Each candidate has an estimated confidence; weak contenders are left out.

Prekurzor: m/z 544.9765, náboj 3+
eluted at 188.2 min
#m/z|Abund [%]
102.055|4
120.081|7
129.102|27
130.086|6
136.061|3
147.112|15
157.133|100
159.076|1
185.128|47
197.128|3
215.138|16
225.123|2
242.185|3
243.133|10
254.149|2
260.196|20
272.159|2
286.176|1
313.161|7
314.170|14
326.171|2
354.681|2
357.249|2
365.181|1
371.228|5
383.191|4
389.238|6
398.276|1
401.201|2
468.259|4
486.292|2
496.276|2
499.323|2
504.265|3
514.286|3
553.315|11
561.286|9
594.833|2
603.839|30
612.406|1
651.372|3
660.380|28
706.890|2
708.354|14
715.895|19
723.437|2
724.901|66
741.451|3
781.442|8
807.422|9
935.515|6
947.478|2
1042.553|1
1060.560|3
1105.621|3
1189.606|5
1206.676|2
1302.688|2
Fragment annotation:
- imm E, 102.055
- imm F, 120.081
- y1-H2O, 129.102
- y1-NH3, 130.086
- y1, 147.112
- a2, 157.133
- int TG, 159.076
- b2, 185.128
- int LT-H2O, 197.128
- int LT, 215.138
- int LE-H2O, 225.123
- y2-H2O, 242.185
- int LE, 243.133
- int LTG-H2O, 254.149
- y2, 260.196
- int LTG, 272.159
- a3, 286.176
- b3, 314.170
- y6 2+, 354.681
- y3-H2O, 371.228
- y3, 389.238
- int GLKV, 398.276
- int ELTG, 401.201
- y8 2+, 468.259
- y4, 504.265
- y10 2+, 553.315
- y5, 561.286
- y11-H2O 2+, 594.833
- y11 2+, 603.839
- y12-H2O 2+, 651.372
- y12 2+, 660.380
- y6, 708.354
- y13-H2O 2+, 715.895
- y13 2+, 724.901
- y14 2+, 781.442
- y7, 807.422
- y8, 935.515
- y10, 1105.621
- y11, 1206.676
Interpretation: ALELTGLKVFGN[Deamidated]EIK
P(correct): 99%
Modified residues: deamidation on N12 | Molecular formula: C75H125N17O23 | Precursor mass error: -3.5 ppm | Share of listed intensity explained: 91% | Bond coverage: 13 of 14 | Protein: Nucleolin (NCL, P19338) | Observed mass: 1631.908 Da | Residues the ladder does not order: G6-L7

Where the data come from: The sample material stems from Homo sapiens. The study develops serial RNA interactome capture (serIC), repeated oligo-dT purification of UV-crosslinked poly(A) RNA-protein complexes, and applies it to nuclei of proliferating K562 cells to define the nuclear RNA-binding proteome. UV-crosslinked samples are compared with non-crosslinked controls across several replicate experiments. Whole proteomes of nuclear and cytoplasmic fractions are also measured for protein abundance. Experimental condition: strain: K562; material: nuclei; treatment: UV crosslinking; dose: 0.4 J/cm2 UVC; extract: serial poly(A) RNA interactome capture; method: nanoLC-MS/MS Q Exactive Plus, data-dependent; fraction: strong anion exchange pH 11. The protease here was trypsin. Fragment ions were generated by HCD.